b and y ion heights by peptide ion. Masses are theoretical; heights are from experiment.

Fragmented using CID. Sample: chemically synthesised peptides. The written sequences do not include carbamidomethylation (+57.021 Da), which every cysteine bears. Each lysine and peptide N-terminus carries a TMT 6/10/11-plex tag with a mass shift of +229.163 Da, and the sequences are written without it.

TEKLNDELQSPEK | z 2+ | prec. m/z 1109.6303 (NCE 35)
331.218	1	b1
376.276	20	y1
460.260	4	b2
505.318	4	y2
580.340	3	b6++
602.371	48	y3
644.861	3	b7++
689.403	37	y4
701.375	3	y10++
765.432	3	b9++
808.948	4	b10++
817.462	23	y5
857.475	1	b11++
880.004	22	y11++
921.996	7	b12++
930.602	33	b4
944.525	9	y12++
1044.645	10	b5
1059.588	77	y7
1159.672	100	b6
1174.615	10	y8
1288.715	35	b7
1401.799	29	b8
1529.858	40	b9
1616.890	29	b10
1713.942	2	b11
1759.000	6	y11
1842.985	10	b12
1888.043	2	y12

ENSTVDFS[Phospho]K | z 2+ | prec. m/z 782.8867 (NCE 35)
359.213	7	b1
376.276	25	y1
473.256	6	b2
543.274	5	y2
560.288	4	b3
661.335	5	b4
690.343	35	y3
760.404	15	b5
805.369	6	y4
875.431	100	b6
904.438	2	y5
1005.486	1	y6
1022.499	9	b7
1092.518	18	y7
1189.498	3	b8
1206.561	3	y8

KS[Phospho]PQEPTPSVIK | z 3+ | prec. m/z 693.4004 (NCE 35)
294.218	2	b1++
338.234	6	y4++
376.276	16	y1
377.717	23	b2++
386.760	12	y5++
437.284	2	y6++
485.810	5	y7++
489.360	17	y2
490.273	24	b4++
550.332	3	y8++
554.794	100	b5++
587.428	3	b1
588.428	7	y3
603.320	3	b6++
614.361	3	y9++
653.844	14	b7++
662.887	34	y10++
675.460	16	y4
745.886	1	b9++
746.387	4	y11++
754.426	3	b2
772.513	38	y5
795.421	3	b10++
851.479	2	b3
873.561	3	y6
970.613	66	y7
979.538	1	b4
1099.656	5	y8
1108.580	4	b5
1227.715	4	y9
1324.767	16	y10

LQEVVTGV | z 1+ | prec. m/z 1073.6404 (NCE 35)
343.254	6	b1
471.313	16	b2
600.355	71	b3
699.424	97	b4
731.393	1	y7
798.492	100	b5
899.540	70	b6
956.561	29	b7